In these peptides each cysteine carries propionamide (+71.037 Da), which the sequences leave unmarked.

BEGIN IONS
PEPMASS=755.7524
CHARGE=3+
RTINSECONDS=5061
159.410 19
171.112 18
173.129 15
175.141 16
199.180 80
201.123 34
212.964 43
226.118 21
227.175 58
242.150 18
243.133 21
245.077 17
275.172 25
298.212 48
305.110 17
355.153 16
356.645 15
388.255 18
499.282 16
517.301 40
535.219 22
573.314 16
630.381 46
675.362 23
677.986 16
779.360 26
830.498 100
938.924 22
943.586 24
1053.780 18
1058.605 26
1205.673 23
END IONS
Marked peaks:
  171.112 int AV
  173.129 int IS-CO
  199.180 a2
  201.123 int IS
  227.175 b2
  242.150 int IQ
  243.133 int LE
  275.172 y2
  298.212 b3
  388.255 y3
  499.282 y4-H2O
  517.301 y4
  630.381 y5
  675.362 b6
  830.498 y7
  943.586 y8
  1058.605 y9
  1205.673 y10
Interpretation: IIAVYDLGGGTFDISILEIQK, 99%
Theoretical neutral mass: 2264.2304 Da; Mass error: +2.2 ppm; Explained intensity: 69%; Bonds covered: 11 of 20; Species: Bos taurus

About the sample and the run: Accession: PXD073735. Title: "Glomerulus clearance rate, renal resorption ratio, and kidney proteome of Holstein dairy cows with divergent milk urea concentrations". The biological material was derived from Bos taurus. Conditions of this sample: strain: German Holstein; material: kidney cortex and medulla; medium: total mixed ration, 15% crude protein. The sample was digested using trypsin. Acquisition was done on Q Exactive HF.